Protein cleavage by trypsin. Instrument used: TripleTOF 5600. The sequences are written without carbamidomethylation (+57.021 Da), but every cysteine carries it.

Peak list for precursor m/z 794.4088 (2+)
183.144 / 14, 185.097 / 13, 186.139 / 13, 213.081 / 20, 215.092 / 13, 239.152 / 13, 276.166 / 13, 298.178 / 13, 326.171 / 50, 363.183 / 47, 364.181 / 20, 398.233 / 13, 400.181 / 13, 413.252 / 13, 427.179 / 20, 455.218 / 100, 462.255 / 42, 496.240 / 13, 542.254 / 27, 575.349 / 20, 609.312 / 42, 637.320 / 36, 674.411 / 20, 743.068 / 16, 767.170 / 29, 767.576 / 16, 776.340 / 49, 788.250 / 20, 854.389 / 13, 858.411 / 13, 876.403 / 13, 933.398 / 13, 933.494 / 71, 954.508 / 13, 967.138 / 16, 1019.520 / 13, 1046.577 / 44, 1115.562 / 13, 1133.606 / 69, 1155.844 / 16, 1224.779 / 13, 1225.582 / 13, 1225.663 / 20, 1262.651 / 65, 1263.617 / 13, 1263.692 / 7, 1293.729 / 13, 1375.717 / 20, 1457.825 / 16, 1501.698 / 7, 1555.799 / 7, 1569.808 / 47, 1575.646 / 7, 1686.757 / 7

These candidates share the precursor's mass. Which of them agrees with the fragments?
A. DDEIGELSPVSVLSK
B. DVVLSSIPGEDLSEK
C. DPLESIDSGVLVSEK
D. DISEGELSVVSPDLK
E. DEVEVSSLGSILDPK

Which one? C, DPLESIDSGVLVSEK.

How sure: 0.99
Peak annotations: 298.18 a3; 326.17 b3; 363.18 y3; 455.22 b4; 462.26 y4; 542.25 b5; 575.35 y5; 637.32 b6-H2O; 674.41 y6; 933.49 y9; 1046.58 y10; 1133.61 y11; 1262.65 y12; 1375.72 y13